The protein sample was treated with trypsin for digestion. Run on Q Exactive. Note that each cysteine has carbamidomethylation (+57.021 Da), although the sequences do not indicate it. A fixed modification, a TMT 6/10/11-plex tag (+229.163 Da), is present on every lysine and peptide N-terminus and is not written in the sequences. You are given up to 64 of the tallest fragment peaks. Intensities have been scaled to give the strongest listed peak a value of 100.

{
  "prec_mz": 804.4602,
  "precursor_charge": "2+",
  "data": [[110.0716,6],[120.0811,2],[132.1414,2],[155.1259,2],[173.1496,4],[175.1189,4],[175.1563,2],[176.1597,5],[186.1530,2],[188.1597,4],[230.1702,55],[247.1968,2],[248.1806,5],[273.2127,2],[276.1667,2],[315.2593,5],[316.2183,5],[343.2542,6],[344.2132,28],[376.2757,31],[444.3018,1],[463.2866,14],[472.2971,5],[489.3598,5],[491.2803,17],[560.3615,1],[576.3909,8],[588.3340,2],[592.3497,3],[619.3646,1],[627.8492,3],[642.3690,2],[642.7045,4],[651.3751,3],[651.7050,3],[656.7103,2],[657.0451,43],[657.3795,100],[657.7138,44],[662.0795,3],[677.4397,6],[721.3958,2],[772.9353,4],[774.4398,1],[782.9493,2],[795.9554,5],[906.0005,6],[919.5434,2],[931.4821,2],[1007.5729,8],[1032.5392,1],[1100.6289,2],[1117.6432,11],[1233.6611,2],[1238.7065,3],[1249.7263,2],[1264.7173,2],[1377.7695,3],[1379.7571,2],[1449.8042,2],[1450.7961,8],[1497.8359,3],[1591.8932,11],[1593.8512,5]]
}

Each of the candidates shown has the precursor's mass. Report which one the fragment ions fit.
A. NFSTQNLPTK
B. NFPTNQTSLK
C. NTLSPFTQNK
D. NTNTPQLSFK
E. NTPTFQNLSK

NFPTNQTSLK, option B. b and y ions matched: 5 for A, 12 for B, 3 for C, 3 for D and 5 for E.

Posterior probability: 0.99
Peak annotations:
| m/z | ion |
|---|---|
| 230.1702 | tag ion |
| 376.2757 | y1 |
| 344.2132 | b1 |
| 491.2803 | b2 |
| 463.2866 | a2 |
| 1117.6432 | y8 |
| 576.3909 | y3 |
| 677.4397 | y4 |
| 795.9554 | p-NH3++ |
| 316.2183 | a1 |
| 489.3598 | y2 |
| 120.0811 | Imm-F |
| 919.5434 | y6 |
| 931.4821 | b6 |
| 1264.7173 | y9 |
| 588.3340 | b3 |
| 1032.5392 | b7 |